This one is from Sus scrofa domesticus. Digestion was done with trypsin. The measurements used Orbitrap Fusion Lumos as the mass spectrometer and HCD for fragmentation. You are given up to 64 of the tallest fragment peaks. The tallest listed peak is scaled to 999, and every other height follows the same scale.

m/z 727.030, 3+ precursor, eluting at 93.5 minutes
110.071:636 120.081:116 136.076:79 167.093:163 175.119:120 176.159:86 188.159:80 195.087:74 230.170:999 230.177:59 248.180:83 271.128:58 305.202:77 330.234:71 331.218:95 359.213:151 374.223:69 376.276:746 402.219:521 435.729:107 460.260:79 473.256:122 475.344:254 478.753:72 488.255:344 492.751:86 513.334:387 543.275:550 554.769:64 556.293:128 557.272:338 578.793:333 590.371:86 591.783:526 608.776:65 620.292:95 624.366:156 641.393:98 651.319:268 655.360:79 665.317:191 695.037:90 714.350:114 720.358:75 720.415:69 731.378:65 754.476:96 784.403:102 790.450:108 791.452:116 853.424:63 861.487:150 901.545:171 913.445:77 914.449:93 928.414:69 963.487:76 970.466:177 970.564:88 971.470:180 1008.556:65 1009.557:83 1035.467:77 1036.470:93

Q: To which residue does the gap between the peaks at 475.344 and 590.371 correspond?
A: The match is aspartate (D): gap 115.027, residue mass 115.027.

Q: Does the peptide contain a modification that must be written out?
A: Affirmative: a TMT 6/10/11-plex tag on the N-terminus, deamidation on N2, oxidation on M4 and a TMT 6/10/11-plex tag on K16.

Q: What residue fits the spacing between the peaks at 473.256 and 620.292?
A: The gap equals 147.036 and corresponds to methionine (M) with oxidation, which has a residue mass of 147.035.

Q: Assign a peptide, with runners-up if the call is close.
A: [+229.1629]-GN[+0.9840]AM[+15.9949]VEEGHFAAEDVK[+229.1629]
Assignment confidence: confident

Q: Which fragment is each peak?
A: y1 (376.276), y2 (475.344), y3 (590.371), y5 (790.450), y6 (861.487), y7 (1008.556), b2 (402.219), b3 (473.256), b4 (620.292), b4-CH4SO (556.293), b5-CH4SO (655.360), b6-CH4SO (784.403), b7-CH4SO (913.445), b8-CH4SO (970.466), a2 (374.223), immonium H (110.071), immonium F (120.081), whole tag (230.170), b8-CH4SO iso1 (971.470)

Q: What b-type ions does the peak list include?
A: b2, b3 and b4.

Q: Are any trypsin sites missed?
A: No, none.

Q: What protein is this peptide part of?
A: Spectrin alpha chain, non-erythrocytic 1 (SPTAN1, A0A0B8RZ36), residues 847 to 862.